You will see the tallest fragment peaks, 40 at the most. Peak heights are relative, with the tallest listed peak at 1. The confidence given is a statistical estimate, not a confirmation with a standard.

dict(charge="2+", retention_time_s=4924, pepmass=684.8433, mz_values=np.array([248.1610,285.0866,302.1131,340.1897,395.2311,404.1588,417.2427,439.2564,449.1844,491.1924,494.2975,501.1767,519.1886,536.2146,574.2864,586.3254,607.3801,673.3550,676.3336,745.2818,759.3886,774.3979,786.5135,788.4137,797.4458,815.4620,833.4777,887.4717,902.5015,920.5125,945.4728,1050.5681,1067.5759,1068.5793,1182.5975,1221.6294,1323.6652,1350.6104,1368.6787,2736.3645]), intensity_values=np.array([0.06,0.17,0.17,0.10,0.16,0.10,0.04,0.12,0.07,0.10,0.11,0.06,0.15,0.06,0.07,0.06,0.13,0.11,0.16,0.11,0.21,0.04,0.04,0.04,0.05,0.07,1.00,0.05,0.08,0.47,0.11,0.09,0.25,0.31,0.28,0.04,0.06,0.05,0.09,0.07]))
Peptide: WDFSPELVFTK - confident
Modified residues: none | Precursor mass error: -3.0 ppm | Measured neutral mass: 1367.672 Da
Fragment ions: 833.4777 -> y7+, 920.5125 -> y8+, 1068.5793 -> y9+ M+1, 1182.5975 -> y10+, 1067.5759 -> y9+, 302.1131 -> b2+, 676.3336 -> prec-NH3++, 395.2311 -> y3+, 607.3801 -> y5+, 439.2564 -> internal-PELV, 494.2975 -> y4+, 340.1897 -> internal-PEL, 1050.5681 -> y9-NH3+, 1368.6787 -> prec+, 902.5015 -> y8-H2O+, 815.4620 -> y7-H2O+, 449.1844 -> b3+, 586.3254 -> internal-PELVF, 536.2146 -> b4+, 248.1610 -> y2+, 417.2427 -> y7++

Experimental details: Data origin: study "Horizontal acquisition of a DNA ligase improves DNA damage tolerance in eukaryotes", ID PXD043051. Sample source (organism): Adineta vaga. Soluble protein extraction by Dounce lysis, dialysis, FASP tryptic digestion, nanoUHPLC (C18 25 cm) on timsTOF Pro (Bruker) nanoLC-MS/MS. Sample conditions: material: whole animal soluble protein extract. The proteins were cleaved with trypsin. Spectrometer: timsTOF Pro.